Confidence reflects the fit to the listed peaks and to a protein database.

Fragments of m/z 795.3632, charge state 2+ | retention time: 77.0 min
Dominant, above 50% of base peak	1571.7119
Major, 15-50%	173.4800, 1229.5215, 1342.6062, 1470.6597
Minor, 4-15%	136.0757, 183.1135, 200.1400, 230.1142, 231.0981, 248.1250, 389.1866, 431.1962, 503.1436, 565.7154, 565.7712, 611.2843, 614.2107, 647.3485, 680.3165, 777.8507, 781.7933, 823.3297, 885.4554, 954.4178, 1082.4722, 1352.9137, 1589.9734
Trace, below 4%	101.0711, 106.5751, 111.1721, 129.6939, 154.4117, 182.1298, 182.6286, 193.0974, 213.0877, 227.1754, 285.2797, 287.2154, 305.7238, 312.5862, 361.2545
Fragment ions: a1 (101.0711), immonium Y (136.0757), a2 (200.1400), y2-H2O (230.1142), y2-NH3 (231.0981), y2 (248.1250), internal LQM(ox) (389.1866), b4-NH3 (431.1962), b5 (611.2843), b7-H2O (823.3297), b8 (954.4178), b9 (1082.4722), b10 (1229.5215), b11 (1342.6062), b12 (1470.6597)
Proposed peptide: QVYGYDDLQM(ox)LQT
Certainty: 99%
PTMs: oxidation on M10
Chemical formula: C69H104N16O25S
Calculated mass: 1588.7079 Da
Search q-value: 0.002
Protein match: Ubiquitin-associated protein 2-like (UBAP2L, Q14157)
Location: 816-828
Order taken from the database: Q1-Y5, D6-L8

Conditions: Species: Homo sapiens. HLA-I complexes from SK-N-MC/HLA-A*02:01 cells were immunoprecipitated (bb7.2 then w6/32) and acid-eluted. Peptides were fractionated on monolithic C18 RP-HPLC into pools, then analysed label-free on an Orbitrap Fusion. Recorded for this sample: run type: fraction series; strain: SK-N-MC expressing HLA-A*02:01; material: cells; health: Ewing sarcoma; treatment: untreated; extract: HLA class I peptides (bb7.2 immunoprecipitation); fraction: 4. Take into account that no protease digestion was applied to these peptides. Note that the instrument was Orbitrap Fusion.